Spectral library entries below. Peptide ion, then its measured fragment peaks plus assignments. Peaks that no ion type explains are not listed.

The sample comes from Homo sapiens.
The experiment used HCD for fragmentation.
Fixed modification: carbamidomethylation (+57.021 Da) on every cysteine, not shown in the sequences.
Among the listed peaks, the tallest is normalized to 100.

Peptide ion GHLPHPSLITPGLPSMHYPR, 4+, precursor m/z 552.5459
[
(110.072 26%) [imm. H]
(155.081 21%) [internal-PG]
(157.097 9%) [internal-PS-28]
(167.081 3%) [internal-PS-18]
(167.093 11%) [a2]
(175.119 4%) [y1]
(185.092 12%) [internal-PS]
(195.088 58%) [b2]
(199.108 3%) [internal-TP]
(199.180 4%) [internal-LI-28]
(211.144 2%) [internal-LP]
(227.175 3%) [internal-LI]
(235.119 13%) [y5(3+)]
(256.129 11%) [internal-TPG]
(268.165 13%) [internal-PGL]
(271.645 3%) [b5(2+)]
(272.171 17%) [y2]
(280.165 8%) [internal-PSL-18]
(286.650 9%) [y4(2+)]
(298.175 9%) [internal-PSL]
(308.171 31%) [b3]
(352.170 3%) [y5(2+)]
(354.682 12%) [b7-18(2+)]
(363.687 21%) [b7(2+)]
(369.213 3%) [internal-ITPG]
(385.530 9%) [y10(3+)]
(395.687 3%) [y6(2+)]
(411.224 25%) [b8-18(2+)]
(420.229 18%) [b8(2+)]
(435.234 16%) [y3]
(444.212 62%) [y7(2+)]
(476.771 9%) [b9(2+)]
(500.755 9%) [y8(2+)]
(518.289 15%) [b10-18(2+)]
(527.296 23%) [b10(2+)]
(532.286 3%) [internal-PHPSL]
(542.283 37%) [b5]
(548.042 4%) [parent-18(4+)]
(555.964 15%) [y15(3+)]
(572.294 26%) [y4]
(577.792 60%) [y10(2+)]
(595.327 4%) [b12-18(2+)]
(604.332 24%) [b12(2+)]
(628.316 21%) [y11(2+)]
(645.370 4%) [internal-PHPSLI]
(660.874 12%) [b13(2+)]
(684.858 2%) [y12(2+)]
(703.334 11%) [y5]
(741.398 2%) [y13(2+)]
(790.365 19%) [y6]
(833.443 4%) [y15(2+)]
(839.451 4%) [b8]
(887.419 100%) [y7]
(952.534 13%) [b9]
(1035.568 9%) [b10-18]
(1053.580 4%) [b10]
(1057.522 4%) [y9]
(1154.579 18%) [y10]
(1255.616 3%) [y11]
(1256.621 3%) [y11 13C]
]
Certainty: 0.99

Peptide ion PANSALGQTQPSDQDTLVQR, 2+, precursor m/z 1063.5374
[
(169.097 6%) [b2]
(175.119 11%) [y1]
(283.139 7%) [b3]
(303.178 24%) [y2]
(400.218 7%) [internal-LGQT]
(402.247 13%) [y3]
(423.200 9%) [b5-18]
(441.211 11%) [b5]
(554.294 8%) [b6]
(594.289 8%) [b7-17]
(616.377 8%) [y5]
(840.427 7%) [b9]
(951.460 7%) [b10-17]
(968.476 14%) [b10]
(1054.505 8%) [parent-18(2+)]
(1055.005 22%) [parent-17(2+)]
(1158.575 100%) [y10]
(1269.599 9%) [y11-17]
(1286.619 10%) [y11]
(1387.680 10%) [y12]
(1388.677 15%) [y12 13C]
(1572.752 27%) [y14]
(1685.839 28%) [y15]
]
Certainty: 0.90

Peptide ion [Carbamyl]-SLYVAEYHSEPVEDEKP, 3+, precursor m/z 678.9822
[
(102.055 6%) [imm. E]
(103.051 4%) [a1]
(110.072 4%) [imm. H]
(116.071 19%) [y1]
(131.045 16%) [b1]
(136.076 100%) [imm. Y]
(143.118 7%) [internal-VA-28]
(171.113 7%) [internal-VA]
(226.119 89%) [b2-18]
(235.144 28%) [internal-YV-28]
(240.134 61%) [internal-EK-18]
(244.129 53%) [b2]
(244.166 22%) [y2]
(249.160 12%) [internal-LY-28]
(258.145 5%) [internal-EK]
(263.139 15%) [internal-YV]
(277.155 6%) [internal-LY]
(334.176 5%) [internal-YVA]
(355.162 6%) [internal-DEK-18]
(373.172 6%) [internal-DEK]
(373.207 6%) [y3]
(379.198 6%) [a3]
(407.192 64%) [b3]
(441.199 5%) [internal-PVED]
(488.233 5%) [y4]
(502.215 6%) [internal-EDEK]
(506.263 5%) [b4]
(570.241 6%) [internal-PVEDE]
(583.770 5%) [y10(2+)]
(665.301 12%) [y11(2+)]
(698.336 18%) [y6-18]
(729.820 7%) [y12(2+)]
(765.342 66%) [y13(2+)]
(813.397 13%) [y7]
(814.876 62%) [y14(2+)]
(942.449 4%) [y8]
(952.950 10%) [y16(2+)]
(1029.470 16%) [y9]
(1166.533 6%) [y10]
]
Certainty: 0.99

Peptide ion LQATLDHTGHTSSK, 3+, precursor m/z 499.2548
[
(110.071 100%) [imm. H]
(129.102 88%) [y1-18]
(130.086 39%) [y1-17]
(145.097 15%) [internal-AT-28]
(147.112 19%) [y1]
(155.081 14%) [internal-AT-18]
(173.091 15%) [internal-AT]
(216.133 11%) [y2-18]
(225.122 41%) [b2-17]
(234.143 33%) [y2]
(242.150 85%) [b2]
(321.176 35%) [y3]
(418.702 48%) [y8-18(2+)]
(422.221 9%) [y4]
(485.229 10%) [y9(2+)]
(541.761 34%) [y10(2+)]
(559.281 13%) [y5]
(579.784 12%) [b11-17(2+)]
(583.284 13%) [y11-18(2+)]
(592.288 38%) [y11(2+)]
(616.300 36%) [y6]
(618.802 19%) [y12-18(2+)]
(627.806 52%) [y12(2+)]
(683.322 54%) [y13-17(2+)]
(717.345 61%) [y7]
(854.407 37%) [y8]
(969.430 22%) [y9]
]
Certainty: 0.99